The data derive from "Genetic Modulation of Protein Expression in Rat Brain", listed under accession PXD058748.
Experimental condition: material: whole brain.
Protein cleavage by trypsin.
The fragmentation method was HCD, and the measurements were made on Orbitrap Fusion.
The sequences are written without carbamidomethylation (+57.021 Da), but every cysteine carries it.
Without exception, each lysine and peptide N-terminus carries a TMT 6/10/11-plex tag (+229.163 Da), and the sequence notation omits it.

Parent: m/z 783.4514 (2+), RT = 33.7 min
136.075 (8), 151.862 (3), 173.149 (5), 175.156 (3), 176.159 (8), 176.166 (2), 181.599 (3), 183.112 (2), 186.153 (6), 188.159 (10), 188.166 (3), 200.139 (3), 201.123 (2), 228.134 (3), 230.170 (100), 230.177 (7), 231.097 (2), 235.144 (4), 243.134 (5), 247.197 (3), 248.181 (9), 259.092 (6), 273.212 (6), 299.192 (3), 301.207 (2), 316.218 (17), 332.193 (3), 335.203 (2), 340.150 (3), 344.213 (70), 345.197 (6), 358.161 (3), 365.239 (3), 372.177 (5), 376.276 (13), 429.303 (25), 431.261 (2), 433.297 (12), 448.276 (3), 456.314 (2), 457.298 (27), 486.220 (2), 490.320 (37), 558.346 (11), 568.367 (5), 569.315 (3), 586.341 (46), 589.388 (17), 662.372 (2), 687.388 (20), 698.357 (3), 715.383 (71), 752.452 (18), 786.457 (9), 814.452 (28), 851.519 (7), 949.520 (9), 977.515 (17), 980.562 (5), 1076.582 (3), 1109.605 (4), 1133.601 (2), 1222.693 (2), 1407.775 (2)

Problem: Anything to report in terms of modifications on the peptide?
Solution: No.

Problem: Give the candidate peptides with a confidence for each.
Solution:
- NIEEVYVGGK - 0.99

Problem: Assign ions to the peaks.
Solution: y1 = 376.276, y2 = 433.297, y3 = 490.320, y4 = 589.388, y5 = 752.452, y6 = 851.519, y7 = 980.562, y8 = 1109.605, y9 = 1222.693, b1 = 344.213, b2 = 457.298, b3 = 586.341, b4 = 715.383, b5 = 814.452, b6 = 977.515, b7 = 1076.582, b8 = 1133.601, b3-NH3 = 569.315, b4-NH3 = 698.357, a1 = 316.218, a2 = 429.303, a3 = 558.346, a4 = 687.388, a5 = 786.457, a6 = 949.520, internal EE-CO = 231.097, internal IE = 243.134, internal EE = 259.092, internal EEV-H2O = 340.150, internal EEV = 358.161, internal IEE = 372.177, imm(Y) = 136.075, whole tag = 230.170

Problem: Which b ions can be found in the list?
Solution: b1, b2, b3, b4, b5, b6, b7 and b8.

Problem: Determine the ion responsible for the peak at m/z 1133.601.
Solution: Peak m/z 1133.601 -> b8: the first 8 residues (NIEEVYVG), charge 1+.